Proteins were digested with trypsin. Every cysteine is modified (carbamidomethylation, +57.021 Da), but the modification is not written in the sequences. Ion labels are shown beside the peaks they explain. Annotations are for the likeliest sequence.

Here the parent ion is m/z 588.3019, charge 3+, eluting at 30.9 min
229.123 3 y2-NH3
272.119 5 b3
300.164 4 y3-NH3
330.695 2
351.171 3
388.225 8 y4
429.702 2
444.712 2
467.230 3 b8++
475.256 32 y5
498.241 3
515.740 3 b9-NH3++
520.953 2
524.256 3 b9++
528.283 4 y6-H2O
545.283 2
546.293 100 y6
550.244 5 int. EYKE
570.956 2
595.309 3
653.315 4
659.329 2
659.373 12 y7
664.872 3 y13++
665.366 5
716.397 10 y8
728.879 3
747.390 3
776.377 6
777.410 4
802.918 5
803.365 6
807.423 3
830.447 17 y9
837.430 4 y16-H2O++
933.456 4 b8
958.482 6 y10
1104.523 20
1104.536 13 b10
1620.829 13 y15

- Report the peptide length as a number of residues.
  It has 17 residues.

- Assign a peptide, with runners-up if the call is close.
  AAEYKELQNGIASAAAR
ID confidence: 99%
Lower-ranked matches: none

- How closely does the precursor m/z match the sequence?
  The error is -9.7 ppm relative to the theoretical m/z of 588.3076.

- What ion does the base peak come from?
  Peak m/z 546.293 -> y6: the last 6 residues (ASAAAR), charge 1+.

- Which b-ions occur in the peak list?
  b3, b8, b9 and b10.